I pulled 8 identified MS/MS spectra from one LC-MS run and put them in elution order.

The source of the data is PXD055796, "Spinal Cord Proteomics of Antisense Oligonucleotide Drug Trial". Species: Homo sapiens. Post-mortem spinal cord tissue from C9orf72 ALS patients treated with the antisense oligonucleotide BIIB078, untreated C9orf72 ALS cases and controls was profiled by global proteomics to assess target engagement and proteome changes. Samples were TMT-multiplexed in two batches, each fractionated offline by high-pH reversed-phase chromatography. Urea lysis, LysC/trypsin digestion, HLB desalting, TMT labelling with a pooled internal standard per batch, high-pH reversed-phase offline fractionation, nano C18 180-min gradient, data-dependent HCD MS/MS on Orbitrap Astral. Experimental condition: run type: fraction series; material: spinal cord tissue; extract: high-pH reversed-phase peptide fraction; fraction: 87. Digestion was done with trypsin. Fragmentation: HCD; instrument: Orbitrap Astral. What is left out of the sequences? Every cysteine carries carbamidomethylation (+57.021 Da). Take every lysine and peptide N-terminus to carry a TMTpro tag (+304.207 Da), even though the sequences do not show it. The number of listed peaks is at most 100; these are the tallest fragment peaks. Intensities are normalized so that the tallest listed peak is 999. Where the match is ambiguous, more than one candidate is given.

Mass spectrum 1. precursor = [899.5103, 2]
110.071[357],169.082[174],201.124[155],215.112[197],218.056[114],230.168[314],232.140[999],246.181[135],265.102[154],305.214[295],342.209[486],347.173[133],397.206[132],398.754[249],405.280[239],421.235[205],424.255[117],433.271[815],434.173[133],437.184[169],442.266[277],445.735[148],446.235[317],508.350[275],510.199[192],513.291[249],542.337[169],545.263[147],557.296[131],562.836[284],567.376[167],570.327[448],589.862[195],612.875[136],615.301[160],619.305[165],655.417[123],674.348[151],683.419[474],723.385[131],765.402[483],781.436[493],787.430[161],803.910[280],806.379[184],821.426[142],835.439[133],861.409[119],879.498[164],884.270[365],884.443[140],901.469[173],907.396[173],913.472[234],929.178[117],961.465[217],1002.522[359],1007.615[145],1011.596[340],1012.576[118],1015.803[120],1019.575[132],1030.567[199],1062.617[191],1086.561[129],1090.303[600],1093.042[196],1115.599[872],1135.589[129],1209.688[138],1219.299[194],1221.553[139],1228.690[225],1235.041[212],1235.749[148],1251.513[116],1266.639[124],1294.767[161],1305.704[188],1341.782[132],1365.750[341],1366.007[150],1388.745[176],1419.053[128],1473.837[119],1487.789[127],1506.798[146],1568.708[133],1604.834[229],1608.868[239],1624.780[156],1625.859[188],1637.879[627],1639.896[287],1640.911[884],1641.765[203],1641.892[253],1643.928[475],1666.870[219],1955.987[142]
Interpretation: QHLLTNLVEVDGR
Certainty: 0.99
Chemical formula: C72[13C]7H133N21[15N]2O24
Monoisotopic mass: 1797.0069 Da
Mass error: -0.5 ppm
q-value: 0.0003
From protein: sn-1-specific diacylglycerol lipase ABHD11 (ABHD11, Q8NFV4)
Location: 208-220
Neutral mass: 1797.006 Da
Labelled peaks: 110.071 Imm-H | 215.112 y_2-NH3 | 232.140 y_2 | 305.214 whole tag | 347.173 y_3 | 405.280 a_1 | 433.271 b_1 | 442.266 LLTN internal | 446.235 y_4 | 542.337 a_2 | 562.836 b_7++ | 570.327 b_2 | 655.417 a_3 | 674.348 y_6 | 683.419 b_3 | 787.430 y_7 | 884.443 y_8-NH3 | 901.469 y_8 | 1002.522 y_9 | 1011.596 b_6 | 1115.599 y_10 | 1228.690 y_11 | 1365.750 y_12

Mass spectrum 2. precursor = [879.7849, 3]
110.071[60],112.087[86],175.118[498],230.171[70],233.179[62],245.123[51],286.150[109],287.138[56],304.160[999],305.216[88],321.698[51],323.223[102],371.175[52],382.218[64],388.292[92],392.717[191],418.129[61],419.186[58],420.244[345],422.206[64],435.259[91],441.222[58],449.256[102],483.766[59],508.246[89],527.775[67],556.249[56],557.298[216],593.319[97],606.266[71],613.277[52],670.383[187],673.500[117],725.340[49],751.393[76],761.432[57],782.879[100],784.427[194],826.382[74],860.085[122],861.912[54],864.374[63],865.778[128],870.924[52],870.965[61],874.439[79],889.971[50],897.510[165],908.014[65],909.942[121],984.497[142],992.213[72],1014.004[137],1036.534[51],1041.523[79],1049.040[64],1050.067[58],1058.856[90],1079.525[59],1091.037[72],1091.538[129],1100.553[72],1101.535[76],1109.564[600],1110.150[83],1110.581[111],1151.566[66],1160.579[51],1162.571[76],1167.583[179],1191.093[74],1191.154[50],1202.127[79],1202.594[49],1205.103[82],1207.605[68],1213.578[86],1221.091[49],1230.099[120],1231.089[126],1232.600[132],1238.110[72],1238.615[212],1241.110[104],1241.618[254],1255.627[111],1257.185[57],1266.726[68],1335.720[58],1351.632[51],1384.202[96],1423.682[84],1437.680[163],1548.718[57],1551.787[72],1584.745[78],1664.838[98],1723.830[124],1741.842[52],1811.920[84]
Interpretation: DHINLPGFSGQNPLRGPNDER
Certainty: 0.99
Chemical formula: C107[13C]7H178N34[15N]2O36
Monoisotopic mass: 2636.3380 Da
Mass error: -1.9 ppm
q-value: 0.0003
From protein: Purine nucleoside phosphorylase (PNP, P00491)
Location: 134-154
Neutral mass: 2636.333 Da
Labelled peaks: 110.071 Imm-H | 112.087 Imm-R-NH3 | 175.118 y_1 | 286.150 y_2-H2O | 287.138 y_2-NH3 | 304.160 y_2 | 305.216 whole tag | 392.717 b_4++ | 419.186 y_3 | 420.244 b_1 | 422.206 y_7++ | 449.256 b_5++ | 557.298 b_2 | 670.383 b_3 | 784.427 b_4 | 826.382 y_7-NH3 | 861.912 y_16-H2O++ | 870.924 y_16++ | 897.510 b_5 | 984.497 y_18++ | 1100.553 y_20-H2O++ | 1109.564 y_20++ | 1167.583 y_10 | 1664.838 b_13-NH3 | 1723.830 y_16-NH3

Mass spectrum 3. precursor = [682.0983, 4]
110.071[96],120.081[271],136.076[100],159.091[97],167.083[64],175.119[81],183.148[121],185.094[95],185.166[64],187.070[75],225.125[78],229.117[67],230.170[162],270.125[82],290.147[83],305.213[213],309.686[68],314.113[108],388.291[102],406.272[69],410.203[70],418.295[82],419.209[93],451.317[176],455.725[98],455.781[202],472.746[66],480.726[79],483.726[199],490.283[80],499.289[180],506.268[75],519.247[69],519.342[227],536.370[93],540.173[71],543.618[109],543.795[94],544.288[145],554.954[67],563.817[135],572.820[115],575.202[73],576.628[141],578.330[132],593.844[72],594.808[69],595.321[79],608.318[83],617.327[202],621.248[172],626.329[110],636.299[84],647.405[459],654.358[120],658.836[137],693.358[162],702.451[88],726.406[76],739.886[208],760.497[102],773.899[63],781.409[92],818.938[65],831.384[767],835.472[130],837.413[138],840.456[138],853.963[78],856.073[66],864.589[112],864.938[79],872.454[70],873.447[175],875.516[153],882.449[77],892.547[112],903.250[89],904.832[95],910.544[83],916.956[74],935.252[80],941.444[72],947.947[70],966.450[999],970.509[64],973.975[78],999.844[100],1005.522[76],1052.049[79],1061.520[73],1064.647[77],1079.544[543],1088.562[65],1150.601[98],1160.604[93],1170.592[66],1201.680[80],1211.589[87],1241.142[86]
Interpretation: VINAAHSFYNGTTTLPISDEDR
Certainty: 0.99
Chemical formula: C113[13C]7H186N30[15N]2O40
Monoisotopic mass: 2724.3680 Da
Mass error: -1.4 ppm
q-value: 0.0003
From protein: GMP synthase [glutamine-hydrolyzing] (GMPS, P49915)
Location: 296-317
Neutral mass: 2724.364 Da
Labelled peaks: 110.071 Imm-H | 120.081 Imm-F | 136.076 Imm-Y | 175.119 y_1 | 290.147 y_2 | 305.213 whole tag | 455.781 b_6++ | 472.746 y_8++ | 490.283 b_7-H2O++ | 499.289 b_7++ | 563.817 b_8-H2O++ | 572.820 b_8++ | 621.248 y_5 | 654.358 b_9++ | 702.451 b_4 | 739.886 b_11++ | 781.409 b_12-H2O++ | 831.384 y_7 | 882.449 b_14-H2O++ | 892.547 b_6-H2O | 910.544 b_6

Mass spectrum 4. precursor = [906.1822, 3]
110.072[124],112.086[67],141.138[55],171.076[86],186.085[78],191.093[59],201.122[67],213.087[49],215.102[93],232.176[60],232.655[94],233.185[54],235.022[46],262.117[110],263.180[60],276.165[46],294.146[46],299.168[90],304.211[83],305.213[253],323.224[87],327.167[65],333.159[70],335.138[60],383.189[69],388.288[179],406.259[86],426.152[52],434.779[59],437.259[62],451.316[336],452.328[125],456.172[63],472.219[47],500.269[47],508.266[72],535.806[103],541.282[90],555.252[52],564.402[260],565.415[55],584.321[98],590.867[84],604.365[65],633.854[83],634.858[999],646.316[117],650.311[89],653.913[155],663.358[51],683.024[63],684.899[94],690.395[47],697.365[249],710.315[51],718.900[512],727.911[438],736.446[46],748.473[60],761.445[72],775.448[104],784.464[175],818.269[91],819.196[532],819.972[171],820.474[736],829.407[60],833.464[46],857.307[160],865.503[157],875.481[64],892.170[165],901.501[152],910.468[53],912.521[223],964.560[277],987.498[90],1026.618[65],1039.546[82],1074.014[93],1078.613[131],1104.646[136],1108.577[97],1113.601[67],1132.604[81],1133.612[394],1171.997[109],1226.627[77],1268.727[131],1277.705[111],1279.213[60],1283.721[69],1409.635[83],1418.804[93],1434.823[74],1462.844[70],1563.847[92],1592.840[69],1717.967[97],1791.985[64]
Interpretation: MKGEVDVSLANVEGDLK
Certainty: 0.99
Chemical formula: C100[13C]21H205N23[15N]6O37S
Monoisotopic mass: 2715.5299 Da
Mass error: -1.9 ppm
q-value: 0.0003
From protein: Neuroblast differentiation-associated protein AHNAK (AHNAK, Q09666)
Location: 3233-3249
Neutral mass: 2715.525 Da
Labelled peaks: 299.168 LAN internal | 305.213 whole tag | 434.779 b_2++ | 451.316 y_1 | 564.402 y_2 | 634.858 b_6++ | 718.900 b_8-H2O++ | 727.911 b_8++ | 736.446 y_4 | 775.448 b_9-H2O++ | 784.464 b_9++ | 819.972 b_10++ | 865.503 y_5 | 964.560 y_6 | 1078.613 y_7 | 1132.604 y_8-NH3 | 1133.612 b_16++ | 1268.727 b_6 | 1563.847 y_12 | 1791.985 y_14

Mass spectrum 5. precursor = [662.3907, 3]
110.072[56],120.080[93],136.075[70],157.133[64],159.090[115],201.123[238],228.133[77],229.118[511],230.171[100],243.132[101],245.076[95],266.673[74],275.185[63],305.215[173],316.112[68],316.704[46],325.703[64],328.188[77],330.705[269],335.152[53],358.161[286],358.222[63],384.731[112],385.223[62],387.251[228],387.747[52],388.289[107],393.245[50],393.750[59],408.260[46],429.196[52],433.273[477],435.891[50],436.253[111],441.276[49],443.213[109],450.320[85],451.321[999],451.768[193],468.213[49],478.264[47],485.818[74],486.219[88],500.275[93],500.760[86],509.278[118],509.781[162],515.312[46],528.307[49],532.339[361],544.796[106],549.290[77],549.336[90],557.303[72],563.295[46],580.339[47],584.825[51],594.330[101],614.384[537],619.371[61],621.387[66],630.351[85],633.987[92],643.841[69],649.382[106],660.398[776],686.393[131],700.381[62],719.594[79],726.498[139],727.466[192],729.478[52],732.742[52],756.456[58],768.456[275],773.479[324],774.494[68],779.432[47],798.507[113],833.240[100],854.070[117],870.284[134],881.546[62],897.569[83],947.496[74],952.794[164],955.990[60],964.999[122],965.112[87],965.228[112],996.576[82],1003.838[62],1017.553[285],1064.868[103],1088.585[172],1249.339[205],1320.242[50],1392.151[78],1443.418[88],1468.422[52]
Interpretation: QVQLEDAVALYK
Certainty: 0.99
Chemical formula: C78[13C]14H151N17[15N]4O26
Monoisotopic mass: 1984.1490 Da
Mass error: +0.6 ppm
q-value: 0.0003
From protein: Ras-related protein Rab-20 (RAB20, Q9NX57)
Location: 148-159
Neutral mass: 1984.150 Da
Labelled peaks: 136.075 Imm-Y | 305.215 whole tag | 316.112 EDA internal | 358.161 LED internal | 429.196 LEDA internal | 433.273 b_1 | 451.321 y_1 | 486.219 QLED internal | 515.312 b_2-NH3 | 532.339 b_2 | 614.384 y_2 | 660.398 b_3 | 727.466 y_3 | 756.456 b_4-NH3 | 773.479 b_4 | 798.507 y_4 | 897.569 y_5 | 1017.553 b_6 | 1088.585 b_7

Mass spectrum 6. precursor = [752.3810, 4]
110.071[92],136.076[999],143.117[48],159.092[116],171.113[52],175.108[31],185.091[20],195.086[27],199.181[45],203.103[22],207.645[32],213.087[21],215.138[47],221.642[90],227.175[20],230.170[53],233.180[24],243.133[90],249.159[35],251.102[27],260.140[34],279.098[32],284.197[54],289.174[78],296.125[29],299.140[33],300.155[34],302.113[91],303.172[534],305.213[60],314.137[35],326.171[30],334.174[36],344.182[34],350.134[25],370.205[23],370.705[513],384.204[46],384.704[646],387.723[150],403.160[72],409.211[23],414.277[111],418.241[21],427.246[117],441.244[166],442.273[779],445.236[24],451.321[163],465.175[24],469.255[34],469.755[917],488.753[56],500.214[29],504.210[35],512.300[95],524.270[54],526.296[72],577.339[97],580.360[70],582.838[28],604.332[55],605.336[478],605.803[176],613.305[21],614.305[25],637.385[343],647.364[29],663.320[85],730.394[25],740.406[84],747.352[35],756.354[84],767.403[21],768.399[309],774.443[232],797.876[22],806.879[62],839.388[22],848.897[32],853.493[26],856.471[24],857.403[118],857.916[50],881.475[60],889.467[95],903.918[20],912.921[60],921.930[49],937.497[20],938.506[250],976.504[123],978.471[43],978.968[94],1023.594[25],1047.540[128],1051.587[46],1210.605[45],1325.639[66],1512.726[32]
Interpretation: HYYIGIIETTWDYASDHGEK
Certainty: 0.99
Chemical formula: C126[13C]14H202N28[15N]4O41
Monoisotopic mass: 3005.5056 Da
Mass error: -3.6 ppm
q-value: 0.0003
From protein: Ceruloplasmin (CP, P00450)
Location: 23-42
Neutral mass: 3005.495 Da
Labelled peaks: 110.071 Imm-H | 136.076 Imm-Y | 143.117 IG-CO internal | 159.092 Imm-W | 171.113 IG internal | 175.108 TT-CO internal | 185.091 TT-H2O internal | 195.086 HG internal | 199.181 II-CO internal | 203.103 TT internal | 215.138 IE-CO internal | 221.642 b_1++ | 227.175 II internal | 243.133 IE internal | 251.102 DY-CO internal | 279.098 DY internal | 284.197 IGI internal | 302.113 WD internal | 303.172 b_2++ | 305.213 whole tag | 326.171 y_6+++ | 334.174 YIG internal | 344.182 IET internal | 350.134 DYA internal | 384.704 b_3++ | 387.723 y_4++ | 403.160 TWD internal | 414.277 a_1 | 441.244 b_4++ | 442.273 b_1 | 445.236 y_5++ | 451.321 y_1 | 465.175 WDY internal | 469.755 b_5++ | 488.753 y_6++ | 504.210 TTWD internal | 524.270 y_7++ | 526.296 b_6++ | 577.339 a_2 | 580.360 y_2 | 582.838 b_7++ | 605.336 b_2 | 605.803 y_8++ | 637.385 y_3 | 647.364 b_8++ | 663.320 y_9++ | 740.406 a_3 | 747.352 y_10-H2O++ | 756.354 y_10++ | 768.399 b_3 | 774.443 y_4 | 797.876 y_11-H2O++ | 806.879 y_11++ | 848.897 y_12-NH3++ | 853.493 a_4 | 857.403 y_12++ | 881.475 b_4 | 889.467 y_5 | 912.921 y_13-H2O++ | 921.930 y_13++ | 938.506 b_5 | 976.504 y_6 | 978.471 y_14++ | 978.968 y_14++ isotope | 1023.594 a_6 | 1047.540 y_7 | 1051.587 b_6 | 1210.605 y_8 | 1325.639 y_9

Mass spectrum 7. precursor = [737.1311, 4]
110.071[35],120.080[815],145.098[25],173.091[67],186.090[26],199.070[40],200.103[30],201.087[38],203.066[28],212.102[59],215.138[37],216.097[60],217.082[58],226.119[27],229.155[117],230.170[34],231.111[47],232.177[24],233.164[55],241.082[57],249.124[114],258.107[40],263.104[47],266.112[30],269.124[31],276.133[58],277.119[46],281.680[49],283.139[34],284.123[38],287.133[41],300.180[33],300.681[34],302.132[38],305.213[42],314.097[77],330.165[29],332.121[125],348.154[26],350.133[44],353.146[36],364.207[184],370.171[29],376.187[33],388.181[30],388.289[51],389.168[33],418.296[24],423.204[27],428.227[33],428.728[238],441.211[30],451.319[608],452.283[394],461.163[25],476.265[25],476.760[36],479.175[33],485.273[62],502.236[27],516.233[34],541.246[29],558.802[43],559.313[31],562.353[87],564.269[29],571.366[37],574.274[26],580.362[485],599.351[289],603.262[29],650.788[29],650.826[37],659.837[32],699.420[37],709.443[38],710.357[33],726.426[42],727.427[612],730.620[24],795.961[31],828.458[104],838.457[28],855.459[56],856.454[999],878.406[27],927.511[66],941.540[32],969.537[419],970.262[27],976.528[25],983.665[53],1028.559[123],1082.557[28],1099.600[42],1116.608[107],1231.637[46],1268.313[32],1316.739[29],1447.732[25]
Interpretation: FFQELFDSELASQATAEFEK
Certainty: 0.99
Chemical formula: C123[13C]14H203N25[15N]4O42
Monoisotopic mass: 2944.4992 Da
Mass error: -1.3 ppm
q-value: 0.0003
From protein: Peroxisomal biogenesis factor 19 (PEX19, P40855)
Location: 70-89
Neutral mass: 2944.495 Da
Labelled peaks: 120.080 Imm-F | 145.098 AT-CO internal | 173.091 AT internal | 199.070 SE-H2O internal | 200.103 QA internal | 201.087 AE internal | 203.066 DS internal | 216.097 SQ internal | 217.082 SE internal | 249.124 EF-CO internal | 258.107 QE internal | 263.104 FD internal | 269.124 ASQ-H2O internal | 276.133 FQ internal | 277.119 EF internal | 281.680 y_2-H2O++ | 284.123 TAE-H2O internal | 287.133 ASQ internal | 302.132 TAE internal | 305.213 whole tag | 330.165 SEL internal | 332.121 FDS-H2O internal | 348.154 AEF internal | 350.133 FDS internal | 376.187 LFD internal | 388.181 SQAT internal | 451.319 y_1 | 452.283 b_1 | 479.175 FDSE internal | 562.353 y_2-H2O | 580.362 y_2 | 599.351 b_2 | 699.420 a_3 | 727.427 y_3 | 828.458 a_4 | 856.454 b_4 | 927.511 y_5 | 941.540 a_5 | 969.537 b_5 | 1028.559 y_6 | 1082.557 y_7-NH3 | 1099.600 y_7 | 1116.608 b_6 | 1231.637 b_7

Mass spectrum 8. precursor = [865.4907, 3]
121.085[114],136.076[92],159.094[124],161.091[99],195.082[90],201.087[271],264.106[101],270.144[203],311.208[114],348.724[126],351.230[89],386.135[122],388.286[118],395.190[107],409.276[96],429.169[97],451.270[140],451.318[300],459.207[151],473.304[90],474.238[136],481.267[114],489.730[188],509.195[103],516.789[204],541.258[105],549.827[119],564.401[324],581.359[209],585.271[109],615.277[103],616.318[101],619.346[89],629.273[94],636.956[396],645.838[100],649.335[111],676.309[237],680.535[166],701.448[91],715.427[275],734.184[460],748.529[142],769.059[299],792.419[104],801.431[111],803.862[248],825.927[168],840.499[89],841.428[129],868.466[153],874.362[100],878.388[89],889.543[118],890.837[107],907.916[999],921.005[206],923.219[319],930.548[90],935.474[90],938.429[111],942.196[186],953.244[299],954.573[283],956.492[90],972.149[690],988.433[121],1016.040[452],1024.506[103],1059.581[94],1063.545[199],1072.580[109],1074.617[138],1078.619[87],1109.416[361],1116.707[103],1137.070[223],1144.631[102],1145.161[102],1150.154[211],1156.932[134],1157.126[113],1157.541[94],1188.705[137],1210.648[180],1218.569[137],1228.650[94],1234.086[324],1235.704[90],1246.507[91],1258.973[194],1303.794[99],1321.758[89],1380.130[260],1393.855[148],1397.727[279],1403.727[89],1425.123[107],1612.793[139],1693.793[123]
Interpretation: ISPVMEAEELTNDILAIK
Certainty: 0.90
Chemical formula: C103[13C]14H198N22[15N]4O36S
Monoisotopic mass: 2593.4534 Da
Mass error: -1.2 ppm
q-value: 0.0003
From protein: Arf-GAP with Rho-GAP domain, ANK repeat and PH domain-containing protein 2 (ARAP2, Q8WZ64)
Location: 1347-1364
Neutral mass: 2593.450 Da
Labelled peaks: 451.318 y_1 | 564.401 y_2 | 701.448 b_4 | 1403.727 b_10